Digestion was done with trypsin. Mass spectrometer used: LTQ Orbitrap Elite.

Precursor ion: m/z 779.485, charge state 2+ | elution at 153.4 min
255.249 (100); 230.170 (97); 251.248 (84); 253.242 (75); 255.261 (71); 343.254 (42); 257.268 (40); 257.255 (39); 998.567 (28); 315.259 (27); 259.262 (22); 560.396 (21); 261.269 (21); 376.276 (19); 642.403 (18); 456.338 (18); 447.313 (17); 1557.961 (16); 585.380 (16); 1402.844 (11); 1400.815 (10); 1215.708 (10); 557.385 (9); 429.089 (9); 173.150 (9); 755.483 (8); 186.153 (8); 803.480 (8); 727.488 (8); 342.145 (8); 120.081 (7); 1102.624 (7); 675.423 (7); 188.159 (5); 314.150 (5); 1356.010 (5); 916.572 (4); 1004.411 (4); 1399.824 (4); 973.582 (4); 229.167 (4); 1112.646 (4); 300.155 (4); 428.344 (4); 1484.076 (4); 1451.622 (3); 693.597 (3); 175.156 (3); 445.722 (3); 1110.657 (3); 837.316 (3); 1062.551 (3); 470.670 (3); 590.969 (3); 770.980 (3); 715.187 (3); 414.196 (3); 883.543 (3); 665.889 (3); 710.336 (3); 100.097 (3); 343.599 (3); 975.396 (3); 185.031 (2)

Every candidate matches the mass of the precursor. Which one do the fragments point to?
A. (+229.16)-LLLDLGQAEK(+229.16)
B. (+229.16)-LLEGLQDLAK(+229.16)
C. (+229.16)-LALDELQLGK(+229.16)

B, namely (+229.16)-LLEGLQDLAK(+229.16). b and y ions matched to peaks: 5 for A, 16 for B and 5 for C.

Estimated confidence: very high, 99%
Assignments:
ion	m/z
tag ion	230.170
b1	343.254
b7	998.567
a1	315.259
y3	560.396
y1	376.276
b4	642.403
b2	456.338
y2	447.313
prec	1557.961
b3	585.380
y9	1215.708
a3	557.385
b5	755.483
y5	803.480
a5	727.488
y8	1102.624
y4	675.423
y6	916.572
y7	973.582
internal LEG	300.155
a2	428.344
prec-NH3++	770.980
internal GLQD	414.196
b6	883.543